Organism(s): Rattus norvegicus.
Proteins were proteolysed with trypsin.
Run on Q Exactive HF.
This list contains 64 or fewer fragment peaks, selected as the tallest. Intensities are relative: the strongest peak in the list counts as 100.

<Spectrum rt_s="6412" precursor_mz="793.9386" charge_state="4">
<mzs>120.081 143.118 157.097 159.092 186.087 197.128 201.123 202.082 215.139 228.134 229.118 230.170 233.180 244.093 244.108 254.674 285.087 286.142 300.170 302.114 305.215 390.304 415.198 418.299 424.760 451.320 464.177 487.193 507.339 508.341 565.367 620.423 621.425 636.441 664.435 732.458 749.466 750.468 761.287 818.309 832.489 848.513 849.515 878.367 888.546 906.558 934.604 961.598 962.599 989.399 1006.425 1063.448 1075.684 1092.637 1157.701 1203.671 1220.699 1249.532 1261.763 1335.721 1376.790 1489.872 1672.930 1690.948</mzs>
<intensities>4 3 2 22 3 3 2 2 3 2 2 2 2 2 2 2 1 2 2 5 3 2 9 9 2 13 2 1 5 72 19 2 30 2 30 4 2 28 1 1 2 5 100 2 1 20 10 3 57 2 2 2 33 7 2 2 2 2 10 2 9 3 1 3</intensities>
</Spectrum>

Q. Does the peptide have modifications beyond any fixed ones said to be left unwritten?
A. Yes, it carries a TMTpro tag on the N-terminus and a TMTpro tag on K22.

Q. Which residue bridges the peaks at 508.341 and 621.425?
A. The match is leucine or isoleucine (L/I): gap 113.084, residue mass 113.084.

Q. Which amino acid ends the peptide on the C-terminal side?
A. Lysine (K).

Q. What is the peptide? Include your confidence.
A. (+304.21)-IFVQGIIWDINSFDQWGVELGK(+304.21)
Reliability: 99%
Lower-ranked matches: n/a

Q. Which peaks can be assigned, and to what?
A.
451.320,y1
508.341,y2
254.674,y2++
621.425,y3
750.468,y4
906.558,y6
1092.637,y7
1220.699,y8
1335.721,y9
418.299,b1
565.367,b2
664.435,b3
849.515,b5
962.599,b6
1075.684,b7
1261.763,b8
1376.790,b9
1489.872,b10
1690.948,b12
732.458,y4-H2O
888.546,y6-H2O
1203.671,y8-NH3
832.489,b5-NH3
1672.930,b12-H2O
390.304,a1
636.441,a3
934.604,a6
157.097,internal GV
186.087,internal QG
201.123,internal DI-CO
202.082,internal NS
228.134,internal VQ
229.118,internal DI
244.093,internal DQ
244.108,internal WG
286.142,internal GVE
300.170,internal IW
302.114,internal WD
415.198,internal IWD
464.177,internal NSFD
487.193,internal DQWG
120.081,immonium F
159.092,immonium W
305.215,whole tag

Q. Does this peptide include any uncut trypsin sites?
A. No, none.

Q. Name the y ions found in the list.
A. y1, y2, y3, y4, y6, y7, y8 and y9.

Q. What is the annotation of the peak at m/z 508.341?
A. That peak, m/z 508.341, is y2: the last 2 residues (GK), charge 1+.